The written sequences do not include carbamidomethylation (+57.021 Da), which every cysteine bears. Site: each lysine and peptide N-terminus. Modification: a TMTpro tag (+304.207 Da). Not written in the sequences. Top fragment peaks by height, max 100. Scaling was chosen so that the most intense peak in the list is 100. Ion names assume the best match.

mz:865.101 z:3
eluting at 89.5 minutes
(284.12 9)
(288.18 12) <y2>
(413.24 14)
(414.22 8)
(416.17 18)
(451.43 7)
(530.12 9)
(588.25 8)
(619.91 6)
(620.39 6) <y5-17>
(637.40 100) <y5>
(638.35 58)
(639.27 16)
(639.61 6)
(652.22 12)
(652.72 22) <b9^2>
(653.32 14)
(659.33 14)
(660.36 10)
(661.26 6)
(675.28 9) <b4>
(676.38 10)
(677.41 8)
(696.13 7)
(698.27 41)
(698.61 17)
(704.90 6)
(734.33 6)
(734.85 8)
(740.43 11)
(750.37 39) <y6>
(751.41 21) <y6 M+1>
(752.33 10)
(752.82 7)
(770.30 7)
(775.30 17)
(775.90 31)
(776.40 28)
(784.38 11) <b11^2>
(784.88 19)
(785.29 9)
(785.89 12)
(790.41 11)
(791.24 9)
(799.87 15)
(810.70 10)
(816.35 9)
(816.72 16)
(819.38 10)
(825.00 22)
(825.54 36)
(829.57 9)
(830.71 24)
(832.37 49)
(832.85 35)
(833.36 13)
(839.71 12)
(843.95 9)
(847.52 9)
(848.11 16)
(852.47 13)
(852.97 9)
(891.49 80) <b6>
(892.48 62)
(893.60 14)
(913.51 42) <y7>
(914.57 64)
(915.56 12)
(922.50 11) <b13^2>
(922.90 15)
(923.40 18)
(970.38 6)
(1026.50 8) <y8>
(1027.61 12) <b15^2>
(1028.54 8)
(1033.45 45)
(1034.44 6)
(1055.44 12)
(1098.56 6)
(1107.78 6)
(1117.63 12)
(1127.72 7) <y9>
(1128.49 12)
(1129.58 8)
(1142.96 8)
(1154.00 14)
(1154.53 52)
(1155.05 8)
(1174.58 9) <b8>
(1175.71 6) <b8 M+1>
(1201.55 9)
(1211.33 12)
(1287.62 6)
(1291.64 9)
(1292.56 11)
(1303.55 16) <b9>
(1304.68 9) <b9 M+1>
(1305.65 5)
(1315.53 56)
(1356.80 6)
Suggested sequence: PGSESEPWEYTLYIPHDLR (99%)
Modified residues: only the fixed ones | Molecular formula: C113[13C]7H174N26[15N]2O36 | Share of listed intensity explained: 24% | Bonds covered: 11 of 18 | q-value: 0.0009 | Species: Streptomyces formicae | Precursor neutral mass: 2592.281 Da

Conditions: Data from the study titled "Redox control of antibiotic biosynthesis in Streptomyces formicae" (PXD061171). The sample derives from Streptomyces formicae. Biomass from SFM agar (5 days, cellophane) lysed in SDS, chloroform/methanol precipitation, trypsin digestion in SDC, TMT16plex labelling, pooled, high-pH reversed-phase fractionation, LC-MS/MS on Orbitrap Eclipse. Digest: trypsin. MS2 spectra: CID, acquired on Orbitrap Eclipse. Fragment tolerance: 0.5 m/z.